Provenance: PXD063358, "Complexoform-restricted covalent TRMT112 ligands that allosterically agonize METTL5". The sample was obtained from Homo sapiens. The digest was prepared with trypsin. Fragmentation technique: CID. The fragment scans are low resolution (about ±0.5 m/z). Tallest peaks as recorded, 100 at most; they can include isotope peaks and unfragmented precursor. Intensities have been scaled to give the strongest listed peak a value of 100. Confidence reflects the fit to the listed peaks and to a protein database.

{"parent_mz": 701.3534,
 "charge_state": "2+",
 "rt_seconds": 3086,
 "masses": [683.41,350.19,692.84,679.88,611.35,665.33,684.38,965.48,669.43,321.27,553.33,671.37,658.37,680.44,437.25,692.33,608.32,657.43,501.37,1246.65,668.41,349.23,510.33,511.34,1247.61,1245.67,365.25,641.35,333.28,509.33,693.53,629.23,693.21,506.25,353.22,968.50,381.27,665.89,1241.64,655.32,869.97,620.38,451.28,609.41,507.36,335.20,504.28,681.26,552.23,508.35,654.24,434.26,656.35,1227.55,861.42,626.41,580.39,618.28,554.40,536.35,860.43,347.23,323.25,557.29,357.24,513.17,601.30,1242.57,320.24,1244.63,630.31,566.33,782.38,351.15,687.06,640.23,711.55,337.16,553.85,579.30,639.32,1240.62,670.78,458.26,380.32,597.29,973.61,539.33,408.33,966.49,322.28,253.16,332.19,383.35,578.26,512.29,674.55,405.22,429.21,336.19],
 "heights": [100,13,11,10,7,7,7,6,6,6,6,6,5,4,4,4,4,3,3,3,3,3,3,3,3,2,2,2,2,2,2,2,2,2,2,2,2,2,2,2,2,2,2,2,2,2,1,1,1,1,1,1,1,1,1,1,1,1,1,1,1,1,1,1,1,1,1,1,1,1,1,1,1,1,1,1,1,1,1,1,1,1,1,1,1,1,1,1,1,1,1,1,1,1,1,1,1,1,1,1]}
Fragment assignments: {"437.25": "y3 +VYR", "683.41": "y5 +MD", "965.48": "b6", "321.27": "y2-17", "665.33": "y5-18", "692.33": "precursor-18(2+)", "684.38": "y5 isotope", "966.49": "b6 isotope"}
Best match: [TMTpro]-EGEVMDVYR, probability 95%
Monoisotopic mass: 1400.6931 Da; Explained intensity: 41%; Bond coverage: 2 of 8; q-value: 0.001; Source protein: Zinc finger protein Aiolos (IKZF3, Q9UKT9); Organism: Homo sapiens; Neutral mass: 1400.692 Da